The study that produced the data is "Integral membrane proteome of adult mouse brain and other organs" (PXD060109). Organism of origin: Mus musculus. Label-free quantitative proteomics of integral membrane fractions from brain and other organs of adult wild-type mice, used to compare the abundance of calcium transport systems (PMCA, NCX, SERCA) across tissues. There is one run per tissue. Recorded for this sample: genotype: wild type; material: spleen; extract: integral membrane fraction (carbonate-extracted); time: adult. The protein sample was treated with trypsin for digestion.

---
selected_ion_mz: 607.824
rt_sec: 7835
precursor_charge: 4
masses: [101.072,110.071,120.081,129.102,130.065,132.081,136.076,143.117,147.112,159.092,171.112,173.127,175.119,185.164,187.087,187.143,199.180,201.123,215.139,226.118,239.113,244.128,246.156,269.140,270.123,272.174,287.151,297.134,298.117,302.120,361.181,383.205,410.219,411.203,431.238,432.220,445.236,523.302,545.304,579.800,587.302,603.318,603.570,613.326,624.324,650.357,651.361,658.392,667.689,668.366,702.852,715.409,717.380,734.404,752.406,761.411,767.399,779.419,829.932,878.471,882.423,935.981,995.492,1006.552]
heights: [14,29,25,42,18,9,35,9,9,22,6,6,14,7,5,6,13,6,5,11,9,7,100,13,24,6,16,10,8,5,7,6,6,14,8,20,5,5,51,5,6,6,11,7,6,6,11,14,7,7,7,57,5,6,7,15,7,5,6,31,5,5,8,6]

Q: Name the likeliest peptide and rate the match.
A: QWLLQTHWTLDKYGILADAR
P(correct): 0.99

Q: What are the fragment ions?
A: {"a(1)": 101.072, "Imm-H": 110.071, "Imm-Y": 136.076, "internal GI-CO": 143.117, "Imm-W": 159.092, "internal GI": 171.112, "y(1)": 175.119, "internal TL-CO": 187.143, "internal TL": 215.139, "internal TH": 239.113, "internal DK": 244.128, "y(2)": 246.156, "a(2)": 287.151, "b(2)-H2O": 297.134, "b(2)-NH3": 298.117, "y(3)": 361.181, "b(3)-H2O": 410.219, "b(3)-NH3": 411.203, "y(4)": 432.220, "b(7)-H2O++": 445.236, "b(4)-H2O": 523.302, "y(5)": 545.304, "y(15)+++": 587.302, "precursor-H2O++++": 603.318, "precursor-NH3++++": 603.570, "b(5)-H2O": 651.361, "y(6)": 658.392, "y(17)+++": 667.689, "y(12)++": 668.366, "b(11)-H2O++": 702.852, "y(7)": 715.409, "b(6)-H2O": 752.406, "y(13)++": 761.411, "y(19)+++": 767.399, "y(14)++": 829.932, "y(8)": 878.471, "y(16)-NH3++": 935.981, "y(9)": 1006.552}

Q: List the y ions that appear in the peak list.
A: y1, y2, y3, y4, y5, y6, y7, y8, y9, y12, y13, y14, y15, y17 and y19.